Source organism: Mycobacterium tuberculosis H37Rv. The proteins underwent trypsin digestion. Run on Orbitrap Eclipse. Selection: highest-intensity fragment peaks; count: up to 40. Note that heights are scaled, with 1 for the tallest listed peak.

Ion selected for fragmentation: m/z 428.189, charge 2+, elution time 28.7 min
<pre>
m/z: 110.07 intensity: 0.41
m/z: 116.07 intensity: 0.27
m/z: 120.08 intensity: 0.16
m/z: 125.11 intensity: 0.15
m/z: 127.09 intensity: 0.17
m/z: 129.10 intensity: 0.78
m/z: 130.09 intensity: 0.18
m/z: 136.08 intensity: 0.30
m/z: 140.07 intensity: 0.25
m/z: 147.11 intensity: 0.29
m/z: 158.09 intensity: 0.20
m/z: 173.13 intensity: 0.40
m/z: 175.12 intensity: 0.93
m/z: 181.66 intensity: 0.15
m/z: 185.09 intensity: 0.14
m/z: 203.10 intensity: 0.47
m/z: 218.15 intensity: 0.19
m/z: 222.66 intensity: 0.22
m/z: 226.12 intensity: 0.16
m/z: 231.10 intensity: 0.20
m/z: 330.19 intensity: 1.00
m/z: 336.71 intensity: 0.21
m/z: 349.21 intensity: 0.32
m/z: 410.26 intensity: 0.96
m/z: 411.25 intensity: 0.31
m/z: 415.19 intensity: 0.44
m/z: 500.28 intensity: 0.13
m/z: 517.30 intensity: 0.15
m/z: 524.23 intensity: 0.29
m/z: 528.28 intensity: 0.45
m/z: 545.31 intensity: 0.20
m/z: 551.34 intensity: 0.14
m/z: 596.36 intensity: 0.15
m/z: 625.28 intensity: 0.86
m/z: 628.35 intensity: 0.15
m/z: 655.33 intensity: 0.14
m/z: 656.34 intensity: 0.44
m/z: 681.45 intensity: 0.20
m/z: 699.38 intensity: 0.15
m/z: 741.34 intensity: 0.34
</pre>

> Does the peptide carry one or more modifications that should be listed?
The answer is no.

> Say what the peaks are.
y1 175.12
y4 524.23
y5 625.28
b2 231.10
y1-NH3 158.09
a2 203.10

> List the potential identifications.
TETSMMR [95%]

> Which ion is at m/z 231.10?
The identity of the m/z 231.10 peak is b2: the first 2 residues (TE), charge 1+.

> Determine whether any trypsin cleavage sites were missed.
Zero.

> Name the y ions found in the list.
y1, y4 and y5.

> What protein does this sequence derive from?
Probable glycine dehydrogenase (decarboxylating) (gcvP, P9WN53), residues 468 to 474.